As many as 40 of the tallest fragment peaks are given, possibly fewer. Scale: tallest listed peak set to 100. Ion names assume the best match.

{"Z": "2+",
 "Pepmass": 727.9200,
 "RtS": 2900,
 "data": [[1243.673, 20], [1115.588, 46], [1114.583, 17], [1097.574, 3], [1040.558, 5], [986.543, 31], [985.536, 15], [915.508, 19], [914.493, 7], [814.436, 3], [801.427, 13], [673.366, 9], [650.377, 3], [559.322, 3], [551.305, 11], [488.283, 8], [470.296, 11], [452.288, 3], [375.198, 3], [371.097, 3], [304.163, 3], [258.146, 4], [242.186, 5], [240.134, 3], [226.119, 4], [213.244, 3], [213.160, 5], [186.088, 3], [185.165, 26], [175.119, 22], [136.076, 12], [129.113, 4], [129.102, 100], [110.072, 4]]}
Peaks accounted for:
  175.119 y1
  304.163 y2
  375.198 y3
  488.283 y4
  559.322 y5
  673.366 y6
  801.427 y7
  914.493 y8
  985.536 y9
  1114.583 y10
  213.160 b2
  470.296 b4
  1097.574 y10-NH3
  452.288 b4-H2O
  185.165 a2
  129.113 Imm-R
Candidate: VLKEALQNALAER [99%]
Modified residues: none
Elemental formula: C63H111N19O20
Precursor mass error: +0.1 ppm
Explained intensity: 35%
Cleavages seen: 11 of 12
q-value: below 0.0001
Stretches of unproven order: V1-L2

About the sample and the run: Species sampled: Microbacterium sp. Protein digestion was performed with trypsin. Measured on Q Exactive HF.